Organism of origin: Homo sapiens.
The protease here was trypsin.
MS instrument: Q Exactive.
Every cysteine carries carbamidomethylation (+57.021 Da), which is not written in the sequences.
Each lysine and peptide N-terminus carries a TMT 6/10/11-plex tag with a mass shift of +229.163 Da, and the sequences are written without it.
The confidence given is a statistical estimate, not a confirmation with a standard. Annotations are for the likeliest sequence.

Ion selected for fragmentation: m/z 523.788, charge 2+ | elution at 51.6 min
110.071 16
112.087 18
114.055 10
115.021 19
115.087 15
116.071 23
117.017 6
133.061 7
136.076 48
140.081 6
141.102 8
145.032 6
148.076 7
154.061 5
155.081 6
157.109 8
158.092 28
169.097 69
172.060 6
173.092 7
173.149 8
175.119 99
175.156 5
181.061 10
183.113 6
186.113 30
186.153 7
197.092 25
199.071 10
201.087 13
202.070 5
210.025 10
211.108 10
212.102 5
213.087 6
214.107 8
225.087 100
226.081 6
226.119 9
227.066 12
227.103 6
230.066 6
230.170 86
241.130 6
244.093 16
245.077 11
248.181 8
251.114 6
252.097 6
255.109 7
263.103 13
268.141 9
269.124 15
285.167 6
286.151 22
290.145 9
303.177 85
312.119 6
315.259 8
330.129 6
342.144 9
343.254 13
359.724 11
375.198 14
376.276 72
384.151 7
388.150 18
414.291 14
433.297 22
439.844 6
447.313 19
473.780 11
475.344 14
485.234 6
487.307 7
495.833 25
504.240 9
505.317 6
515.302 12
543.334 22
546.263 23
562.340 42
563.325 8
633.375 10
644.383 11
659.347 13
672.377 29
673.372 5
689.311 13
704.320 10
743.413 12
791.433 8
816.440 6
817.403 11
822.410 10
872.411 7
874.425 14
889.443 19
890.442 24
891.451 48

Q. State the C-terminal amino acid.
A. Residue: arginine (R).

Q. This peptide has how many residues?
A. 7 residues long.

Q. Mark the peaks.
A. 175.119 -> y1; 375.198 -> y3; 504.240 -> y4; 704.320 -> y6; 343.254 -> b1; 414.291 -> b2; 543.334 -> b3; 672.377 -> b4; 743.413 -> b5; 157.109 -> y1-H2O; 158.092 -> y1-NH3; 286.151 -> y2-H2O; 315.259 -> a1; 644.383 -> a4; 112.087 -> immonium R-NH3; 230.170 -> whole tag

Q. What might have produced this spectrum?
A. LAEQ(deam)AER
Est. probability: 99%

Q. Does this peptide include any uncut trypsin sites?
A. No missed sites.